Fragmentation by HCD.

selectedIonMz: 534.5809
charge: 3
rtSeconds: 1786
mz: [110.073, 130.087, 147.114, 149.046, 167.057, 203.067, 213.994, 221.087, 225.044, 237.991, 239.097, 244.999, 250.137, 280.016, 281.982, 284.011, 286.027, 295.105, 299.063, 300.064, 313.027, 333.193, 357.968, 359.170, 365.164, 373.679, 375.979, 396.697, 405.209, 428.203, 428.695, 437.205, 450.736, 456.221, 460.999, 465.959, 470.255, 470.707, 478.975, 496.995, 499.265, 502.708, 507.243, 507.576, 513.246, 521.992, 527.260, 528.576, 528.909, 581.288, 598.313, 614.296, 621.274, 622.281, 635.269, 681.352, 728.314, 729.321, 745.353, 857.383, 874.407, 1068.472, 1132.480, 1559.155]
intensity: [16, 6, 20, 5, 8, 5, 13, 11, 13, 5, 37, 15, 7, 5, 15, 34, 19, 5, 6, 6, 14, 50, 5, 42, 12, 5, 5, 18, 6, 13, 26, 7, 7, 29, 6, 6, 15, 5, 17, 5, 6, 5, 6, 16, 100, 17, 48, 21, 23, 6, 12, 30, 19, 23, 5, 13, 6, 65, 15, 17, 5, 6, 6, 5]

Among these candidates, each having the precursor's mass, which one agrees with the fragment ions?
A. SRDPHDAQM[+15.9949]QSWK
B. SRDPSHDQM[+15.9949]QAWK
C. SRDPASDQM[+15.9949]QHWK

Candidate C, SRDPASDQM[+15.9949]QHWK. Totals of matched b and y ions: 7 for A, 7 for B and 18 for C.

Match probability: 99%
Peak assignments:
y1 +K 147.114
y2 +W 333.193
y3 +H 470.255
y4 +Q 598.313
y5 +M[+15.9949] 745.353
y6 2+ +Q 437.205
y10 2+ 622.281
b3 +SRD 359.170
b4 +P 456.221
b5 +A 527.260
b6 +S 614.296
b7 +D 729.321
b7 2+ 365.164
b8 +Q 857.383
b9 2+ +M[+15.9949] 502.708
b10 +Q 1132.480
b11 2+ +H 635.269
b12 2+ +W 728.314
y1-NH3 130.087
y4-NH3 581.288
y5-CH4SO 681.352
y6-CH4SO 2+ 405.209
y6-NH3 2+ 428.695
b10-CH4SO 1068.472
a5 499.265
p-CH4SO 3+ 513.246
p-H2O 3+ 528.576
p-NH3 3+ 528.909
internal SD 203.067
imm(H) 110.073